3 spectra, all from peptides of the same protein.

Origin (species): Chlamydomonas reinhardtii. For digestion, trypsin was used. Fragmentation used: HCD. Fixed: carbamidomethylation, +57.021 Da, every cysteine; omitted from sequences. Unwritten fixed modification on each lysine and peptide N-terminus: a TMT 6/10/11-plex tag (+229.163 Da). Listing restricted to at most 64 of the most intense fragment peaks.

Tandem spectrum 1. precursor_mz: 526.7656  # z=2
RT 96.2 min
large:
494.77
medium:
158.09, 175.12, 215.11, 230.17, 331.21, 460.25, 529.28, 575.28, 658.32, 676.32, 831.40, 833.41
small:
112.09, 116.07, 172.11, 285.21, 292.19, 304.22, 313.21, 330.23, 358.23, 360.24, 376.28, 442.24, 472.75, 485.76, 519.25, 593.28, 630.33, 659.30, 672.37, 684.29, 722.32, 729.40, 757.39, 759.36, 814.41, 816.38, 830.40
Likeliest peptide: M[Oxidation]TDEVGR (99%)
Peak identities:
112.09: immonium R-NH3
158.09: y1-NH3
175.12: y1
215.11: y2-NH3
230.17: cleaved tag
331.21: y3
442.24: y4-H2O
460.25: y4
494.77: precursor-CH4SO++
529.28: b3-CH4SO
575.28: y5
593.28: b3
658.32: b4-CH4SO
659.30: y6-NH3
676.32: y6
722.32: b4
757.39: b5-CH4SO
814.41: b6-CH4SO

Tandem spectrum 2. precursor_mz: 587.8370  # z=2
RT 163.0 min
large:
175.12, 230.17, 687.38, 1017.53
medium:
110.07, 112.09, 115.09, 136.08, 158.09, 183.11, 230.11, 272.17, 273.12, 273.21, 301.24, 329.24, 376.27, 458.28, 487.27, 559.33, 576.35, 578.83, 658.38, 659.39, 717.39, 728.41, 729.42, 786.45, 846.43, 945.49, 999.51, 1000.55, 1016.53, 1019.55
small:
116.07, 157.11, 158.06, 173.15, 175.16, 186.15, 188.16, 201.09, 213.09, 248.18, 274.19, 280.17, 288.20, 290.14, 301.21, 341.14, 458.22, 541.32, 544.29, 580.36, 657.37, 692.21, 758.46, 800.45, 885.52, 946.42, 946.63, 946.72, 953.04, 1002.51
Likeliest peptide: VETQVVDR (99%)
Peak identities:
112.09: immonium R-NH3
157.11: y1-H2O
158.09: y1-NH3
175.12: y1
230.11: int(TQ)
230.17: cleaved tag
273.12: y2-NH3
290.14: y2
301.24: a1
329.24: b1
458.22: int(ETQV)
458.28: b2
541.32: b3-H2O
559.33: b3
578.83: precursor-H2O++
659.39: a4
687.38: b4
717.39: y6
758.46: a5
786.45: b5
846.43: y7
885.52: b6
1000.55: b7

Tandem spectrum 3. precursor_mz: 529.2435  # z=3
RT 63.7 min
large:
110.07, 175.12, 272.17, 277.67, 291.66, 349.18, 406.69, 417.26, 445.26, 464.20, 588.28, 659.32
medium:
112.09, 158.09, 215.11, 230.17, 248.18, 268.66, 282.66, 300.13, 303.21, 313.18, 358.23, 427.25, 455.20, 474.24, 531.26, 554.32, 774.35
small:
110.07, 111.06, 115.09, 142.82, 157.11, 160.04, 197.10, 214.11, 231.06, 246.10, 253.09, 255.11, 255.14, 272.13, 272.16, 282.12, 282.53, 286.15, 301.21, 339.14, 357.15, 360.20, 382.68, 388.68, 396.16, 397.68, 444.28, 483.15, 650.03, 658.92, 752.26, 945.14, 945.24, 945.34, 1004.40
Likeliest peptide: AGSHDDDAGGGGGAGR (99%)
Peak identities:
110.07: immonium H
112.09: immonium R-NH3
157.11: y1-H2O
158.09: y1-NH3
175.12: y1
215.11: y2-NH3
230.17: cleaved tag
231.06: int(DD)
253.09: int(HD)
282.12: int(GSH)
282.66: b4-H2O++
286.15: y3-NH3
291.66: b4++
301.21: b1
349.18: b5++
358.23: b2
360.20: y4
397.68: b6-H2O++
406.69: b6++
417.26: a3
427.25: b3-H2O
445.26: b3
455.20: b7-H2O++
464.20: b7++
474.24: y6
483.15: int(HDDD)
531.26: y7
588.28: y8
659.32: y9
774.35: y10
1004.40: y12

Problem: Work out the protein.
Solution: Uncharacterized protein (CHLRE_10g430700v5, A0A2K3D9U8).